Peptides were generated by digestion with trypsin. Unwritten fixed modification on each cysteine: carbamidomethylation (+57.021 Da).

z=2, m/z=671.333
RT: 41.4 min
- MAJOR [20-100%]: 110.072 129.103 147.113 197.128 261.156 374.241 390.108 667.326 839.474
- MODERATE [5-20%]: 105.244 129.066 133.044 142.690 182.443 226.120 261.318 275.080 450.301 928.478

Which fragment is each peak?
y1 +K: 147.113
y2 +N: 261.156
y3 +L: 374.241
y7: 839.474
b2 +CN: 275.080
b3 +D: 390.108
y1-H2O: 129.103
a1: 133.044
imm(H): 110.072

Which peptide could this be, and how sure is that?
CNDLSHQILNK 99%

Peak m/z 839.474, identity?
Ion: y7. m/z: 839.474. Corresponds to the last 7 residues (SHQILNK), charge 1+.